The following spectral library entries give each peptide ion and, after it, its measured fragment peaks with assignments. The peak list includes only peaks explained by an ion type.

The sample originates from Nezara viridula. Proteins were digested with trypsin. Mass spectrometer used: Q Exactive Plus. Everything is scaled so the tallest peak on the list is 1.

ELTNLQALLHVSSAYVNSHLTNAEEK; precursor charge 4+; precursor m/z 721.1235
215.14 (1.000)(a(2))  216.10 (0.324)(int(TN))  225.12 (0.252)(b(2)-H2O)  243.13 (0.260)(b(2))  258.14 (0.197)(y(2)-H2O)
276.16 (0.349)(y(2))  313.19 (0.066)(int(LQA))  326.17 (0.195)(b(3)-H2O)  329.18 (0.196)(int(LTN))  377.18 (0.178)(int(YVN))
440.21 (0.202)(b(4)-H2O)  471.24 (0.142)(y(8)++)  553.30 (0.310)(b(5)-H2O)  571.77 (0.072)(y(10)++)  629.31 (0.315)(y(17)+++)
667.00 (0.079)(y(18)+++)  691.33 (0.244)(y(6))  704.70 (0.089)(y(19)+++)  728.37 (0.434)(y(20)+++)  771.06 (0.368)(y(21)+++)
781.87 (0.086)(y(14)++)  804.41 (0.221)(y(7))  808.75 (0.376)(y(22)+++)  825.39 (0.502)(y(15)++)  846.77 (0.236)(y(23)+++)
874.93 (0.261)(y(16)++)  875.42 (0.334)(y(16)++ M+1)  880.45 (0.246)(y(24)+++)  880.78 (0.547)(y(24)+++ M+1)  941.47 (0.182)(y(8))
943.45 (0.412)(y(17)++)  1000.00 (0.153)(y(18)++)  1028.50 (0.163)(y(9))  1056.53 (0.074)(y(19)++)  1092.06 (0.083)(y(20)++)
1092.56 (0.147)(y(20)++ M+1)  1142.54 (0.240)(y(10))
Confidence: secure

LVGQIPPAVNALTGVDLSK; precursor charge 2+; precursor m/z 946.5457
147.11 (0.010)(y(1))  185.16 (0.094)(a(2))  186.09 (0.113)(int(GQ))  213.16 (0.171)(b(2))  234.15 (0.027)(y(2))
242.15 (0.010)(int(QI))  285.16 (0.124)(int(VGQ))  299.17 (0.114)(int(GQI))  347.23 (0.012)(y(3))  365.22 (0.028)(int(PPAV))
370.24 (0.076)(a(4))  398.24 (0.337)(b(4))  462.26 (0.015)(y(4))  483.33 (0.137)(a(5))  493.31 (0.014)(b(5)-H2O)
494.30 (0.062)(b(5)-NH3)  511.32 (0.179)(b(5))  618.34 (0.015)(y(6))  691.39 (0.598)(y(14)++)  719.39 (0.036)(y(7))
747.92 (0.011)(y(15)++)  832.47 (0.013)(y(8))  903.51 (0.026)(y(9))  1017.54 (0.048)(y(10))  1116.62 (0.030)(y(11))
1187.66 (0.025)(y(12))  1284.71 (0.086)(y(13))  1363.76 (0.034)(y(14)-H2O)  1364.76 (0.051)(y(14)-NH3)  1381.77 (1.000)(y(14))
1494.87 (0.043)(y(15))  1679.94 (0.012)(y(17))
Confidence: secure

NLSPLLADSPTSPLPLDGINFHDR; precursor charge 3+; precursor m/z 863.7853
183.15 (0.265)(int(PL-CO))  185.09 (0.046)(int(SP))  200.14 (0.433)(a(2))  211.11 (0.301)(b(2)-NH3)  211.14 (0.232)(int(PL))
228.13 (0.705)(b(2))  290.15 (0.048)(y(2))  297.16 (0.051)(b(3)-H2O)  298.18 (0.143)(int(LSP))  315.16 (0.232)(b(3))
324.23 (0.065)(int(PLL))  326.17 (0.036)(int(PLD))  395.26 (0.041)(int(PLLA))  411.26 (0.056)(int(LSPL))  427.20 (0.041)(y(3))
487.23 (0.039)(y(8)++)  510.29 (0.131)(int(PLLAD))  574.27 (0.039)(y(4))  592.29 (0.471)(y(10)++)  597.32 (0.142)(int(PLLADS))
621.35 (0.042)(b(6)-NH3)  638.39 (0.044)(b(6))  688.32 (0.219)(y(5))  697.36 (0.169)(y(12)++)  740.88 (0.067)(y(13)++)
839.93 (0.228)(y(15)++)  858.42 (0.447)(y(7))  883.45 (0.184)(y(16)++)  940.97 (0.050)(y(17)++)  973.45 (0.194)(y(8))
976.47 (0.143)(y(18)++)  1033.01 (0.142)(y(19)++)  1138.09 (0.243)(y(21)++)  1183.58 (1.000)(y(10))  1296.68 (0.052)(y(11))
1393.72 (0.465)(y(12))  1480.76 (0.049)(y(13))  1678.84 (0.174)(y(15))  1765.90 (0.062)(y(16))
Confidence: secure

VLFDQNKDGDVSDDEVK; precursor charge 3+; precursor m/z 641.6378
147.11 (0.155)(y(1))  185.16 (1.000)(a(2))  213.16 (0.406)(b(2))  243.11 (0.023)(int(QN))  244.09 (0.024)(int(DQ))
245.08 (0.022)(int(DE))  246.18 (0.176)(y(2))  357.21 (0.044)(y(3)-H2O)  391.16 (0.031)(int(FDQ))  447.14 (0.027)(int(SDDE))
490.25 (0.095)(y(4))  605.28 (0.038)(y(5))  660.79 (0.038)(y(12)++)  692.31 (0.263)(y(6))  715.82 (0.088)(y(13)-H2O++)
716.32 (0.249)(y(13)-NH3++)  724.83 (0.037)(y(13)++)  782.34 (0.275)(y(14)++)  791.38 (0.185)(y(7))  846.88 (0.029)(y(15)-H2O++)
847.37 (0.128)(y(15)-NH3++)  855.88 (0.753)(y(15)++)  912.41 (0.145)(y(16)++)  963.42 (0.180)(y(9))  1078.45 (0.211)(y(10))
1206.54 (0.049)(y(11))
Confidence: secure

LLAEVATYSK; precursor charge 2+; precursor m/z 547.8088
84.04 (0.034)(immonium E-H2O)  84.08 (0.187)(immonium K-NH3)  86.10 (1.000)(immonium L/I)  102.06 (0.022)(immonium E)  129.10 (0.370)(y(1)-H2O)
130.09 (0.046)(y(1)-NH3)  136.08 (0.076)(immonium Y)  147.11 (0.099)(y(1))  157.13 (0.020)(int(LA-CO))  173.09 (0.032)(int(AT))
185.13 (0.023)(int(LA))  199.18 (0.607)(a(2))  201.09 (0.042)(int(AE))  227.18 (0.247)(b(2))  234.14 (0.034)(y(2))
298.21 (0.022)(b(3))  300.15 (0.020)(int(AEV))  397.21 (0.045)(y(3))  498.25 (0.060)(y(4))  569.29 (0.083)(y(5))
668.36 (0.096)(y(6))  797.40 (0.079)(y(7))  868.44 (0.385)(y(8))  981.52 (0.040)(y(9))
Confidence: secure